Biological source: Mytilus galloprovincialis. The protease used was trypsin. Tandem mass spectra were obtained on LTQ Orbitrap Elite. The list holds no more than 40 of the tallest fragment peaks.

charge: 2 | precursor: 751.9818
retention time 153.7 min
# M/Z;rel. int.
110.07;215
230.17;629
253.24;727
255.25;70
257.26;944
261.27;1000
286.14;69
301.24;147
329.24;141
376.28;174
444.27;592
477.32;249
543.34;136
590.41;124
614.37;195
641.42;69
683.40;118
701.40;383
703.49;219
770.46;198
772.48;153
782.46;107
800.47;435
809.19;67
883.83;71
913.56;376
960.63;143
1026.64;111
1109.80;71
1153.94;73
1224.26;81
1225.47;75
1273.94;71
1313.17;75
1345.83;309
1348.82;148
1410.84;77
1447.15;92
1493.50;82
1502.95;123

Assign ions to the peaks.
y1	376.28
y2	477.32
y3	590.41
y4	703.49
y7	960.63
b1	329.24
b2	444.27
b3	543.34
b4	614.37
b5	701.40
b6	800.47
b7	913.56
b8	1026.64
b5-H2O	683.40
b6-H2O	782.46
a1	301.24
a6	772.48
precursor	1502.95
internal DVA	286.14
intact tag	230.17

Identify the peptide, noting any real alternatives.
  [TMT6plex]-VDVASVIITK[TMT6plex], probability 0.99

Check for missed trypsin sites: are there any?
Missed sites: 0.

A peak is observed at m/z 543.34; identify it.
m/z 543.34 is assigned as b3, that is, the first 3 residues (VDV), charge 1+.

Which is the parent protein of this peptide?
Signal recognition particle 54 kDa protein (MGAL_10B023457, A0A8B6CYN1), residues 262 to 271; the same sequence is also encoded elsewhere (other genes: 1).

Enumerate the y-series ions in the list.
y1, y2, y3, y4 and y7.